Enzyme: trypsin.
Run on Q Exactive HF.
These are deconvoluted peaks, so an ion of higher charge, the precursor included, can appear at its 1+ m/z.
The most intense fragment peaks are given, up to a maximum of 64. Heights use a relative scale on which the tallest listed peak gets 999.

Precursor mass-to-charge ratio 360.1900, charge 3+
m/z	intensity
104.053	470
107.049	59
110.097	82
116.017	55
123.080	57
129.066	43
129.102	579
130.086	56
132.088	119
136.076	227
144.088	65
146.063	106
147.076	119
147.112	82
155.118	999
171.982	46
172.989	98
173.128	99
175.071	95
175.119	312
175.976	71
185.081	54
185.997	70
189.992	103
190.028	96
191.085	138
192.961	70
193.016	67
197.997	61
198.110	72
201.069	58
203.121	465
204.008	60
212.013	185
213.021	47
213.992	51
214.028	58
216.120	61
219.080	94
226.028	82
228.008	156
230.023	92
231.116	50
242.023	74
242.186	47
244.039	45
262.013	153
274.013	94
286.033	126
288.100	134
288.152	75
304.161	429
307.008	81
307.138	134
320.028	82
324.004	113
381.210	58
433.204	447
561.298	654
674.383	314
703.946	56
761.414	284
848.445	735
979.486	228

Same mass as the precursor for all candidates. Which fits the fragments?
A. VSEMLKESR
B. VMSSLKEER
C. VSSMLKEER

Answer: B
Matched ions (b and y): 2 for A, 10 for B and 6 for C.

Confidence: near certain, 99%
Labelled peaks:
104.053: immonium M
147.076: internal-SS-28
175.071: internal-SS
175.119: y1
191.085: internal-MS-28
201.069: internal-MS-18
203.121: a2
219.080: internal-MS
231.116: b2
242.186: internal-LK
304.161: y2
381.210: y6^2
433.204: y3
561.298: y4
674.383: y5
761.414: y6
848.445: y7
979.486: y8